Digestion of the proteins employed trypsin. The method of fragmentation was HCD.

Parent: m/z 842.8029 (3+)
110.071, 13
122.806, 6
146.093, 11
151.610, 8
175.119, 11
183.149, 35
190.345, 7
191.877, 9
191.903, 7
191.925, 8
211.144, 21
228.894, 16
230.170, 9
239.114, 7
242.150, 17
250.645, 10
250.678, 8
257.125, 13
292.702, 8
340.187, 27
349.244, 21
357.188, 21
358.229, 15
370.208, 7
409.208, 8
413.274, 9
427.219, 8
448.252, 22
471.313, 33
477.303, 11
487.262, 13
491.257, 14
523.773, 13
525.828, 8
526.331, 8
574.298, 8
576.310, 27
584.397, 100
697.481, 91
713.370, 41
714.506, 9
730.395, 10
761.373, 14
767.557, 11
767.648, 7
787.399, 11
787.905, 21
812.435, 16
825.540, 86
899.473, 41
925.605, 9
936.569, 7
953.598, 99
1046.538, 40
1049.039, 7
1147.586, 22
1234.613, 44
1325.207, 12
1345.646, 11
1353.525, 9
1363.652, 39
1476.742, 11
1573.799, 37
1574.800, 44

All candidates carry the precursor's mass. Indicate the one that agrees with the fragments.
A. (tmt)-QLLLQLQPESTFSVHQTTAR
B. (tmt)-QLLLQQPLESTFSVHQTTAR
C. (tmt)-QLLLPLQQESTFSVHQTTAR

Answer: B, (tmt)-QLLLQQPLESTFSVHQTTAR.

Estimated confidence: near certain
Interpreted peaks:
ion	m/z
y1	175.119
y4	448.252
y5	576.310
y6	713.370
y6++	357.188
y7	812.435
y8	899.473
y9	1046.538
y9++	523.773
y10	1147.586
y10++	574.298
y11	1234.613
y12	1363.652
y13	1476.742
y14	1573.799
y14++	787.399
b1	358.229
b2	471.313
b3	584.397
b4	697.481
b5	825.540
b6	953.598
y12-H2O	1345.646
b6-NH3	936.569
a6	925.605
int. PL-CO	183.149
int. PL	211.144
int. LQ	242.150
int. QQ	257.125
int. PLE	340.187
int. LQQ	370.208
int. PLES	427.219
imm. H	110.071
cleaved tag	230.170
y14++ M+1	787.905
y14 M+1	1574.800